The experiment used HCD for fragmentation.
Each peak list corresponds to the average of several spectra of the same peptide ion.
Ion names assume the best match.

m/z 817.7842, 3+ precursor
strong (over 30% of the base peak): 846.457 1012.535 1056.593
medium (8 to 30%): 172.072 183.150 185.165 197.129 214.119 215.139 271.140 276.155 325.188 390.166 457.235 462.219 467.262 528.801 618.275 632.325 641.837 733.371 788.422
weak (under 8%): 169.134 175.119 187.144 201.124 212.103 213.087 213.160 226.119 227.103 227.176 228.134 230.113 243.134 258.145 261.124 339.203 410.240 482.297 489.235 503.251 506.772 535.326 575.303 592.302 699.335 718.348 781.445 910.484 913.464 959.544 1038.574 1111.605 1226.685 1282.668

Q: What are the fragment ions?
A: y2 +EK = 276.16, y4 +GE = 462.22, y5 +I = 575.30, y6 +G = 632.33, y7 +T = 733.37, y8 +I = 846.46, y9 +I = 959.54, y10 +P = 1056.59, y10^2+ = 528.80, b2 +VP = 197.13, b4 +YE = 489.24, b8 = 913.46, b9 +V = 1012.54, b10 +V = 1111.61, b12 +NG = 1282.67, y2-H2O = 258.15, y10-H2O = 1038.57, b6-H2O = 699.34, a2 = 169.13, NG internal = 172.07, IT-CO internal = 187.14, VN internal = 214.12, IT internal = 215.14, II internal = 227.18, GIG internal = 228.13, EL internal = 243.13, PY internal = 261.12, VNG internal = 271.14, PYE internal = 390.17, PVVN internal = 410.24, ELDV internal = 457.24, PVVNG internal = 467.26, PIITG internal = 482.30, PYEL internal = 503.25, PYELD internal = 618.28

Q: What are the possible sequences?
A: VPYELDVPVVNGLPIITGIGEEK 0.99

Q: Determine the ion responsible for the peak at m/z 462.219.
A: m/z 462.219 corresponds to y4, i.e. the last 4 residues (GEEK), charge 1+.

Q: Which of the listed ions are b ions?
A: b2, b4, b8, b9, b10 and b12.

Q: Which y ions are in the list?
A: y2, y4, y5, y6, y7, y8, y9 and y10.